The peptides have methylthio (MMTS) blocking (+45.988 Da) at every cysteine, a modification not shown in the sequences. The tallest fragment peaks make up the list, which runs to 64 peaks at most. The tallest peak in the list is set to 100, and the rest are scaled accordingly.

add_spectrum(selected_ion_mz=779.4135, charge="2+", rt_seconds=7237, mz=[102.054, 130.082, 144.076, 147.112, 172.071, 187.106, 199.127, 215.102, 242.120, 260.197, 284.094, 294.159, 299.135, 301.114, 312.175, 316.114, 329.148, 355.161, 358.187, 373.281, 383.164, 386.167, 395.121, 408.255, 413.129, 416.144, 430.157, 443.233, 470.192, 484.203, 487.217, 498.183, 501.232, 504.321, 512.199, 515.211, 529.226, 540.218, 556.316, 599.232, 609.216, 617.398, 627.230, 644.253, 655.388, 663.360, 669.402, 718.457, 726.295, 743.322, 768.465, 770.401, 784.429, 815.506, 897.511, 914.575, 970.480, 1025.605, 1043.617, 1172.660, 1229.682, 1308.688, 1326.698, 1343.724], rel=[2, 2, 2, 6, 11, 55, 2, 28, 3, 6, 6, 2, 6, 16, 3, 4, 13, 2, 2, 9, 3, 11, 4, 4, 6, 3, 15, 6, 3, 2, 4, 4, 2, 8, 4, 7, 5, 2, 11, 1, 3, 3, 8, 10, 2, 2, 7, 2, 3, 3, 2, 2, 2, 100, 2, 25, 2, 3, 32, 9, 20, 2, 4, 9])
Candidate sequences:
- DVNGEEVPTLMLIK | 99%
PTMs: none; Elemental formula: C68H116N16O23S; Calculated mass: 1556.8120 Da; Explained intensity: 85%; Backbone bonds with an ion: 11 of 13; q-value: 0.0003; Protein match: Large ribosomal subunit protein uL10 (HPBE_LOCUS182, A0A183F257); Residues: 490-503; Organism: Heligmosomoides polygyrus; Stretches of unproven order: D1-V2, T9-L10
Fragment assignments:
mz,ion
102.054,immonium E
144.076,internal-NG-CO
147.112,y1
172.071,internal-NG
187.106,a2
215.102,b2
260.197,y2
301.114,internal-NGE
316.114,internal-GEE
329.148,b3
373.281,y3
386.167,b4
408.255,y7²⁺
430.157,internal-NGEE
443.233,internal-PTLM
487.217,a5
498.183,b5-NH3
504.321,y4
515.211,b5
556.316,internal-PTLML
627.230,b6-NH3
644.253,b6
663.360,y12-H2O²⁺
669.402,internal-PTLMLI
718.457,y6
726.295,b7-NH3
743.322,b7
770.401,precursor-H2O²⁺
815.506,y7
914.575,y8
1025.605,y9-H2O
1043.617,y9
1172.660,y10
1229.682,y11
1326.698,y12-NH3
1343.724,y12

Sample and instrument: Origin (species): Heligmosomoides polygyrus bakeri. Sample details: material: excretory-secretory products; time: L4 stage (6 days post infection). Protein digestion was performed with trypsin. What were the spectra measured on? LTQ Orbitrap Elite.